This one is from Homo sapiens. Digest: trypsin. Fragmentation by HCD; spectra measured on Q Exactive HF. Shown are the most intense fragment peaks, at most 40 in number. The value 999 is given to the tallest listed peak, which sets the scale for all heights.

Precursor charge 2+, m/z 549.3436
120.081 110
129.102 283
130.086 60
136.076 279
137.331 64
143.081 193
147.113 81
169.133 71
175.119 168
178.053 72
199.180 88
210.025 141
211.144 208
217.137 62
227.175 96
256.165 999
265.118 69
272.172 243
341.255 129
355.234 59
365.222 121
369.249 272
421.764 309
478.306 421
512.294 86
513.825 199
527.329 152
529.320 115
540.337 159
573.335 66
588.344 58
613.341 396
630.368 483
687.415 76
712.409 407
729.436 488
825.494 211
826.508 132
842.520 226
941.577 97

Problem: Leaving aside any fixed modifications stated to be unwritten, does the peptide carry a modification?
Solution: None.

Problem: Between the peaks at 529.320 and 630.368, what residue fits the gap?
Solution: The difference is 101.048, which corresponds to threonine (T), residue mass 101.048.

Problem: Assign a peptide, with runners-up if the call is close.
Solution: AALLVTTRPR 0.99

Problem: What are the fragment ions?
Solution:
- b(2), 143.081
- y(1), 175.119
- int LL-CO, 199.180
- int LL, 227.175
- b(3), 256.165
- y(2), 272.172
- a(4), 341.255
- y(6)²⁺, 365.222
- b(4), 369.249
- y(7)²⁺, 421.764
- y(8)²⁺, 478.306
- y(4)-NH3, 512.294
- y(9)²⁺, 513.825
- y(4), 529.320
- precursor-H2O²⁺, 540.337
- y(5)-NH3, 613.341
- y(5), 630.368
- y(6)-NH3, 712.409
- y(6), 729.436
- y(7)-NH3, 825.494
- b(8), 826.508
- y(7), 842.520

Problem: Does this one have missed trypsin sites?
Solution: No.

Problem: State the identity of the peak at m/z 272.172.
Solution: m/z 272.172 represents y(2), namely the last 2 residues (PR), charge 1+.

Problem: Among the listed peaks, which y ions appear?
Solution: y1, y2, y4, y5, y6, y7, y8 and y9.